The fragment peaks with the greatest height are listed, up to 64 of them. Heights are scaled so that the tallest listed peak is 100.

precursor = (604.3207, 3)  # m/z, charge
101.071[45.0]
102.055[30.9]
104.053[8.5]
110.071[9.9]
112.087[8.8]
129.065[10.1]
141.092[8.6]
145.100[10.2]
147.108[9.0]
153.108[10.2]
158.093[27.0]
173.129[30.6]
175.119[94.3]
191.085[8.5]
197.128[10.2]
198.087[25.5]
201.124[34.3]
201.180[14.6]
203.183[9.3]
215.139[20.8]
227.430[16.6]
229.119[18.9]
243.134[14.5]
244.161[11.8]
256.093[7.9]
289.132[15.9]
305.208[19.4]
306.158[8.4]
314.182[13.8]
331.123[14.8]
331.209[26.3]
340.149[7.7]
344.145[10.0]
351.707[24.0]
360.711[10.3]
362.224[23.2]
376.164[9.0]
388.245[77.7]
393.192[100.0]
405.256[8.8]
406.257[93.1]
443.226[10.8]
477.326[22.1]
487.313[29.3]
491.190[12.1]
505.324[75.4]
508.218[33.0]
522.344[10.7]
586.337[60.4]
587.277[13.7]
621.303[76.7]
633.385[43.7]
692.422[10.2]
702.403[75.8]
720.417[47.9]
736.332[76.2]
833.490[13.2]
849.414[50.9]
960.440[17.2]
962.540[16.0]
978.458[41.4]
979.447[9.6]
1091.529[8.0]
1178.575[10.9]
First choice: (+304.21)-TVQSLEIDLDSMR
P(correct): 99%
Alternatives: none in contention
Modifications: an iTRAQ 8-plex tag on the N-terminus
Monoisotopic mass: 1809.9449 Da
Precursor mass error: -2.6 ppm
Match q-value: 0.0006
Assignments: 393.19 -> y3, 175.12 -> y1, 406.26 -> b1, 621.30 -> y5, 736.33 -> y6, 702.40 -> b4-H2O, 505.32 -> b2, 849.41 -> y7, 720.42 -> b4, 101.07 -> imm. Q, 633.39 -> b3, 978.46 -> y8, 201.12 -> internal SL, 508.22 -> y4, 102.06 -> imm. E, 173.13 -> internal SL-CO, 487.31 -> b2-H2O, 158.09 -> y1-NH3, 477.33 -> a2, 215.14 -> internal LE-CO, 229.12 -> internal ID, 960.44 -> y8-H2O, 962.54 -> b6, 289.13 -> y2-NH3, 243.13 -> internal LE, 833.49 -> b5, 491.19 -> y4-NH3, 1178.58 -> y10, 692.42 -> a4, 344.15 -> internal DLD, 376.16 -> y3-NH3, 112.09 -> imm. R-NH3, 104.05 -> imm. M, 306.16 -> y2, 1091.53 -> y9

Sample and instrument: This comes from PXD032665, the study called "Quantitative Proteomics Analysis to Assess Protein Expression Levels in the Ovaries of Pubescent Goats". This one is from Capra hircus. The protease used was trypsin. The instrument in this experiment was Q Exactive HF.